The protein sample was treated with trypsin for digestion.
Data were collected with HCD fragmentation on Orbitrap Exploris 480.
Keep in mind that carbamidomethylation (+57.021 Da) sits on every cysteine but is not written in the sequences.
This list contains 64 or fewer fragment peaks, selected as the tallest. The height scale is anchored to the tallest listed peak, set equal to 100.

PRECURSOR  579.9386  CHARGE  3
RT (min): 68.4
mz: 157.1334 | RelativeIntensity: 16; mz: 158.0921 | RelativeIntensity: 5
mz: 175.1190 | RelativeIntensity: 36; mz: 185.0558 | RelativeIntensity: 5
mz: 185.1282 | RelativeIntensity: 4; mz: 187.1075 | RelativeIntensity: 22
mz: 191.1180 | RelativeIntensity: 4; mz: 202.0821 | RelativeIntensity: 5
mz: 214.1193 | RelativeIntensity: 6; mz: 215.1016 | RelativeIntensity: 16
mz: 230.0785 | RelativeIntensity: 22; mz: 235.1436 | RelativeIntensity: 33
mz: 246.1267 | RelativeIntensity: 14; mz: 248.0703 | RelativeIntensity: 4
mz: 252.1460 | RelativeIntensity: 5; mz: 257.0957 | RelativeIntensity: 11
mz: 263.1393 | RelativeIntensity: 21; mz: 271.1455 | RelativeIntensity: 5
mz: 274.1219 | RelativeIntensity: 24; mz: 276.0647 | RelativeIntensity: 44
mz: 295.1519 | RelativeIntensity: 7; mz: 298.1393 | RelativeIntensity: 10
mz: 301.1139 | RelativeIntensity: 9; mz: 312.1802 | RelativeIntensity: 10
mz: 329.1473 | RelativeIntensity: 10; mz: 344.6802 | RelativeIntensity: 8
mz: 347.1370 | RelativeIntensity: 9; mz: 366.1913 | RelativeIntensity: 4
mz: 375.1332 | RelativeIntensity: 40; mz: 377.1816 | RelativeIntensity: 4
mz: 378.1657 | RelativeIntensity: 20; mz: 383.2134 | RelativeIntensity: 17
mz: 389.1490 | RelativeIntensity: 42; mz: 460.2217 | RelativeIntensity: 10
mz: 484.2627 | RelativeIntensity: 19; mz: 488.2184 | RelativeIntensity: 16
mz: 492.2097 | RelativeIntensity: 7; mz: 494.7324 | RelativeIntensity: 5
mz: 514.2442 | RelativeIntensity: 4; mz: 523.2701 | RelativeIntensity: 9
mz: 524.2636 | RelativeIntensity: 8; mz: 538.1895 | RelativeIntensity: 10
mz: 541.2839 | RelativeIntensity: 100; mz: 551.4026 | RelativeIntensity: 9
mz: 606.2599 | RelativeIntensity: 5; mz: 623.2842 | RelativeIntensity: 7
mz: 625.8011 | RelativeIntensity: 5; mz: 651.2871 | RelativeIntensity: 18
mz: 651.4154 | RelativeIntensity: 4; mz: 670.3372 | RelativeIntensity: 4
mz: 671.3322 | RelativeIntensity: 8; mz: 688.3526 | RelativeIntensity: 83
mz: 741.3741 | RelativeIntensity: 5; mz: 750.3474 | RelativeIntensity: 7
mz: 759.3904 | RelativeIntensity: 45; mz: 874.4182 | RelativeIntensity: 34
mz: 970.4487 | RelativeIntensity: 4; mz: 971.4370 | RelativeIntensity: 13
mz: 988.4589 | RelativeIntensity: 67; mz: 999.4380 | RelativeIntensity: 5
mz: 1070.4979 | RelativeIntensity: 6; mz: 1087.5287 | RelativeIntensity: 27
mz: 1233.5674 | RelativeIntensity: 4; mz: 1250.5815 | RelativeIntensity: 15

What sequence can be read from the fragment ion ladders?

The neutral mass of the precursor (m/z 579.9386, 3+) is 1736.794 Da.

y ions, from the C-terminus, starting at water plus a proton (19.018):
y1 175.1190: +156.1012 = R
y2 312.1802: +137.0612 = H
y3 383.2134: +71.0332 = A
y4 484.2627: +101.0493 = T
y5 541.2839: +57.0212 = G
y6 688.3526: +147.0687 = F
y7 759.3904: +71.0378 = A
y8 874.4182: +115.0278 = D
y9 988.4589: +114.0407 = N
y10 1087.5287: +99.0698 = V
y11 1250.5815: +163.0528 = Y
From: last y ion; to: whole peptide (MH+); difference: 487.22 = unidentified residues

b series | from N-terminus | start H+ (1.007):
b2 274.1219: +273.1146 = maybe C(+57.02) + L/I, or S + W; order not shown
b3 389.1490: +115.0271 = D
b4 488.2184: +99.0694 = V
b5 651.2871: +163.0687 = Y
b6 750.3474: +99.0603 = V

Reading, N- to C-terminus: [273.1146 Da]DVYVNDAFGTAHR (unresolved stretches are given as masses).

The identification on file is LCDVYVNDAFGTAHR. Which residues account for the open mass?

273.1146 = LC[Carbamidomethyl] (calculated 273.115)
Whole peptide: calculated 1736.794 Da, measured 1736.794.

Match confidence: confident, 99%
Assignments: 541.2839 (y5+); 688.3526 (y6+); 988.4589 (y9+); 759.3904 (y7+); 276.0647 (int(CD)); 389.1490 (b3+); 375.1332 (int(CDV)); 175.1190 (y1+); 874.4182 (y8+); 235.1436 (int(VY-CO)); 1087.5287 (y10+); 274.1219 (b2+); 230.0785 (int(ND)); 187.1075 (int(DV-CO)); 263.1393 (int(VY)); 378.1657 (int(DVY)); 484.2627 (y4+); 651.2871 (b5+); 383.2134 (y3+); 488.2184 (b4+); 215.1016 (int(DV)); 1250.5815 (y11+); 246.1267 (a2+); 971.4370 (y9-NH3+); 329.1473 (int(VND)); 312.1802 (y2+); 460.2217 (a4+); 523.2701 (y5-H2O+); 301.1139 (int(NDA)); 671.3322 (y6-NH3+); 344.6802 (y6++); 492.2097 (int(YVND)); 623.2842 (a5+); 750.3474 (b6+); 295.1519 (y2-NH3+); 214.1193 (int(VN)); 1070.4979 (y10-NH3+); 202.0821 (int(ND-CO)); 158.0921 (y1-NH3+); 494.7324 (y9++); 625.8011 (y11++); 271.1455 (y5++); 741.3741 (y7-H2O+); 670.3372 (y6-H2O+); 1233.5674 (y11-NH3+); 377.1816 (int(YVN)); 248.0703 (int(CD-CO)); 366.1913 (y3-NH3+); 970.4487 (y9-H2O+)